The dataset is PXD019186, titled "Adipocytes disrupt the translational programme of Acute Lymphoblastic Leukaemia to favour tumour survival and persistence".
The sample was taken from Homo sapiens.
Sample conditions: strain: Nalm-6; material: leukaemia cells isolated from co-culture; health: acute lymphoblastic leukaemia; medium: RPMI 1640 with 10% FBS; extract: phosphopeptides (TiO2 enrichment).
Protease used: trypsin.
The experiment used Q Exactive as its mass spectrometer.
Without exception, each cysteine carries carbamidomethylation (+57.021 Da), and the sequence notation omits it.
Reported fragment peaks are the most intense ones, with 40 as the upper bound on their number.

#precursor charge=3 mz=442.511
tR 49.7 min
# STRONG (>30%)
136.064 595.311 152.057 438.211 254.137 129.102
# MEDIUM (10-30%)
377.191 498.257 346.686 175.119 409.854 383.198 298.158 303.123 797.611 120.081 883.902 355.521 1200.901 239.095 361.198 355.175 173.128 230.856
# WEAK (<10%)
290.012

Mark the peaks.
y1 = 175.119, y2 = 361.198, y3 = 498.257, y4 = 595.311, y4++ = 298.158, y5++ = 346.686, b3-H3PO4 = 355.175, prec-H3PO4+++ = 409.854

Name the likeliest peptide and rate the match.
RS[Phospho]ET[Phospho]PPHWR - very high, 99%

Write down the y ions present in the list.
y1, y2, y3, y4 and y5.

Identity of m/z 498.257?
m/z 498.257 corresponds to y3, i.e. the last 3 residues (HWR), charge 1+.

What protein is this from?
Peptidyl-prolyl cis-trans isomerase G (PPIG, Q13427), residues 355 to 363.

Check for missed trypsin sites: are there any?
1, namely after R1.